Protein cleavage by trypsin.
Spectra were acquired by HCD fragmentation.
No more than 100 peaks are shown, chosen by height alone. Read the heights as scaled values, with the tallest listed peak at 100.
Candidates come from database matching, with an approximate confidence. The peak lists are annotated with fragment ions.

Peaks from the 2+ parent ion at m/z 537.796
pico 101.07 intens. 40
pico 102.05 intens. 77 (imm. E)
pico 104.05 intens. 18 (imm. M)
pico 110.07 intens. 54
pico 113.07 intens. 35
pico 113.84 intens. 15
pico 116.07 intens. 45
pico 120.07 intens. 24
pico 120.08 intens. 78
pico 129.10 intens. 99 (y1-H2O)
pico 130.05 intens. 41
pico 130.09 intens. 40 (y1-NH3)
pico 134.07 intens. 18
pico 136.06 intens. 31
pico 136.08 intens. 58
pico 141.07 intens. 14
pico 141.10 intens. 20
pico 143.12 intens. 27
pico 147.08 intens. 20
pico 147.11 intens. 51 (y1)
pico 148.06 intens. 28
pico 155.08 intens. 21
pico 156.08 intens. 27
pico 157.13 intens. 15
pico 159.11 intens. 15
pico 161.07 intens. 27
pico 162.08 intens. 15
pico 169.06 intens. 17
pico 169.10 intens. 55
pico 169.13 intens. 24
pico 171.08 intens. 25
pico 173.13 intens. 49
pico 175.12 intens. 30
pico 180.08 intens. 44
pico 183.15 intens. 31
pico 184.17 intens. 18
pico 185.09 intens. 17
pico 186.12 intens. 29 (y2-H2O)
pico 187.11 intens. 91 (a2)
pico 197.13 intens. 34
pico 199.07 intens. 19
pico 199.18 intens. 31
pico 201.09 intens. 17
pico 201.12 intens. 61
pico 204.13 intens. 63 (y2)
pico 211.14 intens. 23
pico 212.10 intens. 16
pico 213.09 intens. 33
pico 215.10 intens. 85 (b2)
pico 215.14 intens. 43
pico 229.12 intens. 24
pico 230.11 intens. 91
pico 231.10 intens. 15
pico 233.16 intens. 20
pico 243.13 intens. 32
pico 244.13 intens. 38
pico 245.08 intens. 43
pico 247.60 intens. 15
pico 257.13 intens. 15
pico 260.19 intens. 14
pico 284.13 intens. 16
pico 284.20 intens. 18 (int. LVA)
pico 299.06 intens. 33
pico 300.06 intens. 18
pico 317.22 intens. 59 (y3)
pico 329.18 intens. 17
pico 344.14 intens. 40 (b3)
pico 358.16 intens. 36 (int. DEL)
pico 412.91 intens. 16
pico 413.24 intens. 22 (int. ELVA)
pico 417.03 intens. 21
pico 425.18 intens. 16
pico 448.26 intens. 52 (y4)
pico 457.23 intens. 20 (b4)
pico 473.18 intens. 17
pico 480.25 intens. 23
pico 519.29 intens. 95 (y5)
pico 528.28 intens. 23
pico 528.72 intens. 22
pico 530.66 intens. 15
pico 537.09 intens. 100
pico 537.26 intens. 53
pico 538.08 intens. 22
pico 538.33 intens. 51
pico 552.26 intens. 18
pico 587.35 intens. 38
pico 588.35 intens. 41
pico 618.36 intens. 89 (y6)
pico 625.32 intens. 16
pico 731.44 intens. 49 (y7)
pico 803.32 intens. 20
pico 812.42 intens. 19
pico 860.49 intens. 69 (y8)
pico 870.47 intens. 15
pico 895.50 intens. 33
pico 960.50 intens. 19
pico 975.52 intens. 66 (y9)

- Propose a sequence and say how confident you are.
  VDELVAMLGK (confidence 0.99)

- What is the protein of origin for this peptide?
  Copper-sensing transcriptional repressor CsoR (GXM18_23620, A0ABX6JDE3), residues 75 to 84.

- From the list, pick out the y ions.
  y1, y2, y3, y4, y5, y6, y7, y8 and y9.

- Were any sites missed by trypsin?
  It has none.

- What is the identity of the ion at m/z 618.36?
  For m/z 618.36, the assignment is y6: the last 6 residues (VAMLGK), charge 1+.